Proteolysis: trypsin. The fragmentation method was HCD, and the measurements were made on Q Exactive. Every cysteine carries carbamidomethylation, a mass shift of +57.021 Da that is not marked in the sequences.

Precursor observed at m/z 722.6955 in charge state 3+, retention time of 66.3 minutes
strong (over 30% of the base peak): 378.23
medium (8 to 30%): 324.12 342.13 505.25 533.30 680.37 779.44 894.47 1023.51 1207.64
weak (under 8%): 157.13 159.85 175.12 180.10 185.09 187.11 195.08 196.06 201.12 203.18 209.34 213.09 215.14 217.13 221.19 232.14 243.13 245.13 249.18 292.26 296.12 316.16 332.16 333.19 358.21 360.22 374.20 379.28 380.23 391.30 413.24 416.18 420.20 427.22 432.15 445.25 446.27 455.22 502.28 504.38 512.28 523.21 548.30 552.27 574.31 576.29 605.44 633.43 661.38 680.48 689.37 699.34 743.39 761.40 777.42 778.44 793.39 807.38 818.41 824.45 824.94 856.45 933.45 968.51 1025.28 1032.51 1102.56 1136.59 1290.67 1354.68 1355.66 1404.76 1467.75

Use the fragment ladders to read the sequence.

The precursor at m/z 722.6955, charge 3+, has a neutral mass of 2165.065 Da.

With water plus a proton (19.018) as the starting point, the y ladder from the C-terminus reads:
y1 175.12: +156.10 = R
y2 232.14: +57.02 = G
y3 333.19: +101.05 = T
y4 446.27: +113.08 = L/I
y5 533.30: +87.03 = S
y6 680.37: +147.07 = F
y7 779.44: +99.07 = V
y8 894.47: +115.03 = D
y9 1023.51: +129.04 = E
y10 1136.59: +113.08 = L/I
y11 1207.64: +71.05 = A
y12 1354.68: +147.04 = M(+15.99)
y13 1467.75: +113.07 = L/I
MH+ - last y ion: 698.32 = a gap of unknown composition

The b series is read from the N-terminus and starts from a proton (1.007):
b2 213.09: +212.08 = possibly D + P
b3 342.13: +129.04 = E
b4 455.22: +113.09 = L/I
b5 552.27: +97.05 = P
b6 699.34: +147.07 = F

Sequence with mass gaps: {212.08}ELPFLM[Oxidation]ALEDVFSLTGR. L = Leu or Ile.

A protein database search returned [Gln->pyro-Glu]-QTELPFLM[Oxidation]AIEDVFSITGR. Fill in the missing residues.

212.08 = [Gln->pyro-Glu]-QT (calculated 212.080)
The whole peptide comes to 2165.071 Da, against 2165.065 measured.

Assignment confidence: 99%
Annotated peaks: y(1)+ = 175.12, y(2)+ = 232.14, y(3)+ = 333.19, y(4)+ = 446.27, y(5)+ = 533.30, y(6)+ = 680.37, y(7)+ = 779.44, y(8)+ = 894.47, y(9)+ = 1023.51, y(10)+ = 1136.59, y(11)+ = 1207.64, y(12)+ = 1354.68, y(13)+ = 1467.75, y(15)++ = 856.45, b(2)+ = 213.09, b(3)+ = 342.13, b(4)+ = 455.22, b(5)+ = 552.27, b(6)+ = 699.34, y(3)-NH3+ = 316.16, y(12)-CH4SO+ = 1290.67, y(15)-CH4SO++ = 824.45, y(17)-H2O++ = 968.51, b(2)-H2O+ = 195.08, b(2)-NH3+ = 196.06, b(3)-H2O+ = 324.12, a(2)+ = 185.09, a(4)+ = 427.22, int. LM[Oxidation]A = 332.16, int. LPF = 358.21, int. LM[Oxidation]AI = 445.25, int. PFLM[Oxidation] = 505.25, int. PFLM[Oxidation]A = 576.29, int. PFLM[Oxidation]AI = 689.37, y(15)-CH4SO++ 13C = 824.94